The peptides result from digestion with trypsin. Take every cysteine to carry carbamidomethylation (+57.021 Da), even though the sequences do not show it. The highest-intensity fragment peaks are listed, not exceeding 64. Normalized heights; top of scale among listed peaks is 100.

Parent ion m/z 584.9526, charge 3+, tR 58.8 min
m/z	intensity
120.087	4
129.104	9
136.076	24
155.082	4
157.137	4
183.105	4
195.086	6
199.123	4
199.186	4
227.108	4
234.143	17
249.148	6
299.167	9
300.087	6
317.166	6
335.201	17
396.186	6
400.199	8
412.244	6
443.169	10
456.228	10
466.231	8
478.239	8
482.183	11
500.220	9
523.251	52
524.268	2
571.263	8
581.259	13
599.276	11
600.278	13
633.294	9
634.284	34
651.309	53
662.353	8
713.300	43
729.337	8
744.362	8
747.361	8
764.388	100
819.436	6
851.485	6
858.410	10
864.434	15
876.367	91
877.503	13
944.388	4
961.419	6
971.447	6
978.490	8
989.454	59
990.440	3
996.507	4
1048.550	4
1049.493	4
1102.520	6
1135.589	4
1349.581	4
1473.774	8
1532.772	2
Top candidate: DPETGVNYLIQGMTSK
Probability correct: 0.99
Next best: n/a
Calculated mass: 1751.8400 Da | Error: -2.3 ppm | Bonds covered: 9 of 15 | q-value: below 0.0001 | Order not shown by the fragments: D1-T4, G5-V6, M13-T14, S15-K16
Fragment assignments:
764.388,y7
876.367,b8
989.454,b9
651.309,y6
523.251,y5
713.300,b7
634.284,y6-NH3
136.076,imm(Y)
234.143,y2
581.259,b6-H2O
482.183,b5-H2O
599.276,b6
443.169,b4
633.294,y6-H2O
299.167,IQG internal
466.231,y4
747.361,y7-NH3
971.447,b9-H2O
1102.520,b10